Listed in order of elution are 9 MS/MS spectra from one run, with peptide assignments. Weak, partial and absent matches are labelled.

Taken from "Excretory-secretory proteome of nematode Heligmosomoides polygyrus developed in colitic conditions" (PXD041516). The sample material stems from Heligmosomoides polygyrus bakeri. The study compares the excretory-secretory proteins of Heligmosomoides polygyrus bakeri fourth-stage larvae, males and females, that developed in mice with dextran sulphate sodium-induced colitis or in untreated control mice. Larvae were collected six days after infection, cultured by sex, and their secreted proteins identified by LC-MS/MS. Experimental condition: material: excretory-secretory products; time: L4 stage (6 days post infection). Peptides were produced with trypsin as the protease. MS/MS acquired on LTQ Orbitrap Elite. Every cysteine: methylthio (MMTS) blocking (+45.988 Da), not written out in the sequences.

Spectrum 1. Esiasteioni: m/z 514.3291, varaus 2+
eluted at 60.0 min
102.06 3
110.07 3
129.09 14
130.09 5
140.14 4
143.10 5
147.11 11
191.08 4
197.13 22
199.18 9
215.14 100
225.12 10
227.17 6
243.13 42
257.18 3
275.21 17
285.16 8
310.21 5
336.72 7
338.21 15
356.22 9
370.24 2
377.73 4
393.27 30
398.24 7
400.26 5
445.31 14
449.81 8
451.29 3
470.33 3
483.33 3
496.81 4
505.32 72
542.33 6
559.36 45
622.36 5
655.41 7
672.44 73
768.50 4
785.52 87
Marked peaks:
147.11,y_1
275.21,y_2
445.31,y_4
559.36,y_5
672.44,y_6
336.72,y_6++
785.52,y_7
393.27,y_7++
449.81,y_8++
243.13,b_2
356.22,b_3
130.09,y_1-NH3
542.33,y_5-NH3
655.41,y_6-NH3
768.50,y_7-NH3
225.12,b_2-H2O
338.21,b_3-H2O
451.29,b_4-H2O
622.36,b_6-H2O
102.06,a_1
215.14,a_2
505.32,parent-H2O++
199.18,int II-CO
227.17,int II
285.16,int LNG
398.24,int ILNG
Best candidate: EIILNGIKK (99%)
Mass error: -0.1 ppm
Cleavages seen: 7 of 8

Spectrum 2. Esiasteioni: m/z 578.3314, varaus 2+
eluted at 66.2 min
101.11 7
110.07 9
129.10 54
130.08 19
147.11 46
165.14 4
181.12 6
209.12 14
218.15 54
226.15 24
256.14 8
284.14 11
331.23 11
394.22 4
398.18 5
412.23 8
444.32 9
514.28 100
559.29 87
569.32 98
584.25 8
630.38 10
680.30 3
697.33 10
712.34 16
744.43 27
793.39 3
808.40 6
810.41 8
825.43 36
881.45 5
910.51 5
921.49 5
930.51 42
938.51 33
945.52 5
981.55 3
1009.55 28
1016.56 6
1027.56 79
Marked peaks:
147.11,y_1
218.15,y_2
331.23,y_3
444.32,y_4
630.38,y_6
744.43,y_7
930.51,y_8
1027.56,y_9
514.28,y_9++
226.15,b_2
412.23,b_3
712.34,b_6
825.43,b_7
938.51,b_8
1009.55,b_9
129.10,y_1-H2O
394.22,b_3-H2O
808.40,b_7-NH3
921.49,b_8-NH3
101.11,a_1
910.51,a_8
981.55,a_9
569.32,parent-H2O++
256.14,int PW-CO
284.14,int PW
398.18,int PWN
584.25,int PWNGE
697.33,int PWNGEL
Best candidate: KPWNGELLAK (99%)
Mass error: +3.0 ppm
Cleavages seen: 8 of 9

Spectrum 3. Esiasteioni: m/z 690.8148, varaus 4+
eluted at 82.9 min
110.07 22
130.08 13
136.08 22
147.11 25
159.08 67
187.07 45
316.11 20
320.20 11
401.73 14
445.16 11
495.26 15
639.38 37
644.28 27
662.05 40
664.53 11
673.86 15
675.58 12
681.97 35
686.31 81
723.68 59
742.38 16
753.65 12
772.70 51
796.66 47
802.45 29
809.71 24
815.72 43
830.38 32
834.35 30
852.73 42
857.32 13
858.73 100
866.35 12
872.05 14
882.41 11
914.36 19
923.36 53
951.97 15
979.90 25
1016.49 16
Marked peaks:
147.11,y_1
639.38,y_5
320.20,y_5++
802.45,y_6
401.73,y_6++
742.38,y_12++
495.26,y_12+++
951.97,y_17++
1016.49,y_18++
723.68,y_19+++
772.70,y_20+++
815.72,y_21+++
858.73,y_22+++
882.41,y_23+++
662.05,y_23++++
187.07,b_2
316.11,b_3
445.16,b_4
866.35,b_16++
923.36,b_17++
979.90,b_18++
753.65,b_20+++
796.66,b_21+++
834.35,b_22+++
872.05,b_23+++
914.36,b_17-H2O++
159.08,a_2
686.31,parent-H2O++++
110.07,imm(H)
136.08,imm(Y)
Best candidate: DAEEFHESGSTSHESTNIYHEILK (99%)
Mass error: -0.4 ppm
Cleavages seen: 16 of 23

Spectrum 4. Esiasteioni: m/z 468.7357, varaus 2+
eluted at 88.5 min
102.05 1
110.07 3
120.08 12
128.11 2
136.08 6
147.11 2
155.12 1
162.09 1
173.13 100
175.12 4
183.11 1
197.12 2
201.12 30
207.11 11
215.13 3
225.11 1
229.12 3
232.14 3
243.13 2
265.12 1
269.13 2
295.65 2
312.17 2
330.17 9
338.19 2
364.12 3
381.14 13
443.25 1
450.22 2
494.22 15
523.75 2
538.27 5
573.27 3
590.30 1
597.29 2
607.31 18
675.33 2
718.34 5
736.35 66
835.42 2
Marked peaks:
175.12,y_1
232.14,y_2
381.14,y_3
494.22,y_4
607.31,y_5
736.35,y_6
835.42,y_7
201.12,b_2
330.17,b_3
443.25,b_4
364.12,y_3-NH3
718.34,y_6-H2O
183.11,b_2-H2O
173.13,a_2
229.12,int VE
243.13,int EL
102.05,imm(E)
Best candidate: TVELICGR (99%)
Mass error: -0.0 ppm
Cleavages seen: 7 of 7

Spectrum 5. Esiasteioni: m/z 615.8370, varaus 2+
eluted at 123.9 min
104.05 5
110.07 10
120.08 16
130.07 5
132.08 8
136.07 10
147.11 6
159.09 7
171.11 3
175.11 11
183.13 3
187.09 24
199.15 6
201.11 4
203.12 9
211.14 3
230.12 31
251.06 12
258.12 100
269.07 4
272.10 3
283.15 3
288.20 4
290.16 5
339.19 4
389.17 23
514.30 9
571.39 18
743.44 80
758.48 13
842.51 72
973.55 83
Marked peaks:
571.39,y_5
743.44,y_7
842.51,y_8
973.55,y_9
258.12,b_2
389.17,b_3
230.12,a_2
104.05,imm(M)
Best candidate: AWMVGDALLVR (90%)
Mass error: +0.3 ppm
Cleavages seen: 4 of 10

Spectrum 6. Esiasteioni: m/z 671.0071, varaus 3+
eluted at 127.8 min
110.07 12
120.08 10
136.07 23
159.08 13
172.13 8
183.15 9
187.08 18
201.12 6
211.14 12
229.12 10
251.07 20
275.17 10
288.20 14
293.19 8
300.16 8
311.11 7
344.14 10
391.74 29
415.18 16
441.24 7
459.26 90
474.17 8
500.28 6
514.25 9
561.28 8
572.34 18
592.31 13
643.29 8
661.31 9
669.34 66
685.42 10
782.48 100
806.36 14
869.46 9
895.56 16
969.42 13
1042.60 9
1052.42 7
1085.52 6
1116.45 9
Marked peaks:
275.17,y_2
459.26,y_4
572.34,y_5
685.42,y_6
782.48,y_7
391.74,y_7++
895.56,y_8
1042.60,y_9
300.16,b_3
415.18,b_4
514.25,b_5
643.29,b_6
806.36,b_7
969.42,b_8
1116.45,b_9
441.24,y_4-H2O
183.15,int LP-CO
211.14,int LP
344.14,int DLD
474.17,int YYM[+15.9949]
136.07,imm(Y)
Best candidate: ADLDVEYYM[+15.9949]LPLIPSQK (99%)
Mass error: -1.2 ppm
Cleavages seen: 12 of 16

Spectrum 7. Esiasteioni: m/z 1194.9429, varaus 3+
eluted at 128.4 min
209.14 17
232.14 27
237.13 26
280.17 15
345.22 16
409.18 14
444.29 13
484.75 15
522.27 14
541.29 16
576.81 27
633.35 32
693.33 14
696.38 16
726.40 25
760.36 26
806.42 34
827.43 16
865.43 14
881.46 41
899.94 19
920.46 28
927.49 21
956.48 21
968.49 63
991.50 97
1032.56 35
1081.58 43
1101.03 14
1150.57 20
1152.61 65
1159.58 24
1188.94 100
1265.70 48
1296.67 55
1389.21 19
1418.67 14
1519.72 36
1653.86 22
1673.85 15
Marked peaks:
232.14,y_2
345.22,y_3
444.29,y_4
280.17,y_5++
696.38,y_6
881.46,y_8
968.49,y_9
484.75,y_9++
1081.58,y_10
541.29,y_10++
1152.61,y_11
576.81,y_11++
1265.70,y_12
633.35,y_12++
726.40,y_14++
1653.86,y_16
827.43,y_16++
927.49,y_18++
1032.56,y_20++
1296.67,y_26++
1389.21,y_28++
1673.85,y_34++
237.13,b_2
409.18,b_4
522.27,b_5
693.33,b_7
806.42,b_8
920.46,b_9
991.50,b_10
1159.58,b_12
1418.67,b_15
1519.72,b_16
760.36,b_16++
865.43,b_18++
899.94,b_19-H2O++
956.48,b_20-H2O++
1101.03,b_23-H2O++
1150.57,b_24-H2O++
209.14,a_2
1188.94,parent-H2O+++
Best candidate: HVGDLGNINAPASGDTPISISDSVIALSGQHDVIGR (99%)
Mass error: -0.1 ppm
Cleavages seen: 23 of 35

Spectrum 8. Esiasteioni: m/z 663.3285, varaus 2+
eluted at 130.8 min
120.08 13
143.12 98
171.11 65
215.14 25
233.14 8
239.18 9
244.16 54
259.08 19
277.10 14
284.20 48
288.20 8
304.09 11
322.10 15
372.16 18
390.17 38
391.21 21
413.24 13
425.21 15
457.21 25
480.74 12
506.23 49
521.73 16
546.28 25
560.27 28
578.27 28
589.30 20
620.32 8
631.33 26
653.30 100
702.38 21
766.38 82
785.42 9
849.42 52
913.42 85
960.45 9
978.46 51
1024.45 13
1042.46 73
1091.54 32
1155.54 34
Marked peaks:
244.16,y_2
506.23,y_4
653.30,y_5
766.38,y_6
913.42,y_7
457.21,y_7++
1042.46,y_8
521.73,y_8++
1155.54,y_9
578.27,y_9++
171.11,b_2
284.20,b_3
413.24,b_4
589.30,y_5-CH4SO
702.38,y_6-CH4SO
849.42,y_7-CH4SO
425.21,y_7-CH4SO++
978.46,y_8-CH4SO
1024.45,y_8-H2O
1091.54,y_9-CH4SO
546.28,y_9-CH4SO++
143.12,a_2
631.33,parent-CH4SO++
Best candidate: GILEM[+15.9949]LFDM[+15.9949]PK (80%); GLLEM[+15.9949]LFDM[+15.9949]PK (20%)
The sequence fits with Ile and with Leu.

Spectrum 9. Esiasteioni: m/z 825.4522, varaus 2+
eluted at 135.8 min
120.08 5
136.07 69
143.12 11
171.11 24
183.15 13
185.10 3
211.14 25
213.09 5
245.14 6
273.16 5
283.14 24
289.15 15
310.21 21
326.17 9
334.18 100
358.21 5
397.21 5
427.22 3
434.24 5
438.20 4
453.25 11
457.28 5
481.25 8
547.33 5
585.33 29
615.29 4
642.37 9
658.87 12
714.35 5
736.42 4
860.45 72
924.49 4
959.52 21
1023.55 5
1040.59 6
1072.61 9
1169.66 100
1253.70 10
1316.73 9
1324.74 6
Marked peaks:
434.24,y_4
547.33,y_5
860.45,y_8
959.52,y_9
1072.61,y_10
1169.66,y_11
585.33,y_11++
1316.73,y_12
658.87,y_12++
171.11,b_2
334.18,b_3
481.25,b_4
143.12,a_2
453.25,a_4
183.15,int PI-CO
211.14,int PI
358.21,int FPI
427.22,int PSEI
457.28,int FPIV
615.29,int PSEIGM
120.08,imm(F)
136.07,imm(Y)
Best candidate: AVYFPIVPSEIGMVK (99%)
Mass error: -0.0 ppm
Cleavages seen: 8 of 14